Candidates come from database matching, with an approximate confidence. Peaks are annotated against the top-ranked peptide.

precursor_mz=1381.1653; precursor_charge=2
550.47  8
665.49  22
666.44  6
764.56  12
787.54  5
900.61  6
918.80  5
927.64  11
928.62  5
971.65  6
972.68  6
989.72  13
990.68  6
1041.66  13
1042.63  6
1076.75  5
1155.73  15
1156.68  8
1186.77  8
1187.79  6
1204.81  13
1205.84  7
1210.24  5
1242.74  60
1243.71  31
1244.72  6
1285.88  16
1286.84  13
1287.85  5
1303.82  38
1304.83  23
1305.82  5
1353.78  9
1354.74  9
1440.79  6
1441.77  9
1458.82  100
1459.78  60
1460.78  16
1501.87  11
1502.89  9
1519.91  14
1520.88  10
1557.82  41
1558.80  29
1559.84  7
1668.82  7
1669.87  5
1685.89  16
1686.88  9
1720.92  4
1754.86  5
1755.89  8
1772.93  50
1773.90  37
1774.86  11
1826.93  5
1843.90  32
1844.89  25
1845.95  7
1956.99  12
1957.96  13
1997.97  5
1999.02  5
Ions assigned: 550.47: y5+, 665.49: y6+, 764.56: y7+, 927.64: y8+, 1041.66: y9+, 1155.73: y10+, 1242.74: y11+, 1458.82: y13+, 1557.82: y14+, 1685.89: y15+, 1772.93: y16+, 1843.90: y17+, 1956.99: y18+, 918.80: b8+, 989.72: b9+, 1076.75: b10+, 1204.81: b11+, 1303.82: b12+, 1519.91: b14+, 1720.92: b16+, 1997.97: b18+, 1353.78: y12-H2O+, 1354.74: y12-NH3+, 1440.79: y13-H2O+, 1441.77: y13-NH3+, 1668.82: y15-NH3+, 1754.86: y16-H2O+, 1755.89: y16-NH3+, 1826.93: y17-NH3+, 787.54: b7-H2O+, 900.61: b8-H2O+, 971.65: b9-H2O+, 1186.77: b11-H2O+, 1285.88: b12-H2O+, 1501.87: b14-H2O+, 666.44: y6+ M+1, 928.62: y8+ M+1, 990.68: b9+ M+1, 1042.63: y9+ M+1, 1156.68: y10+ M+1, 1205.84: b11+ M+1, 1243.71: y11+ M+1, 1304.83: b12+ M+1, 1459.78: y13+ M+1, 1520.88: b14+ M+1, 1558.80: y14+ M+1, 1669.87: y15-NH3+ M+1, 1686.88: y15+ M+1, 1773.90: y16+ M+1, 1844.89: y17+ M+1, 1957.96: y18+ M+1, 1999.02: b18+ M+1
Candidates, best first:
1. LTEYLGQLASQVSESNNYVDQTSSK 0.99
Mods: none
Theoretical neutral mass: 2760.3090 Da
Error: +2.6 ppm
Share of listed intensity explained: 90%

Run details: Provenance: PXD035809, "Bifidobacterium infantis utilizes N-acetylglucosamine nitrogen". The study's record names Bifidobacterium longum subsp. infantis and Bifidobacterium longum subsp. infantis ATCC 15697 = JCM 1222 = DSM 20088. The study tests whether Bifidobacterium longum subsp. infantis can use the nitrogen in N-acetylglucosamine (NAG), an amino sugar residue of human milk oligosaccharides, as a nitrogen source. The type strain was grown in modified MRS with complex nitrogen, L-cysteine only, or L-cysteine plus NAG, in triplicate. Some cultures carried 15N-labeled NAG or 15N-labeled L-cysteine so that incorporation into the proteome could be tracked and compared. The sample: strain: ATCC 15697 (UMA 272); material: cells; medium: modified MRS with L-cysteine 0.03% only; time: mid-exponential phase. The proteins underwent trypsin digestion. Instrument | Orbitrap Fusion. Fragment tolerance: 0.5 m/z.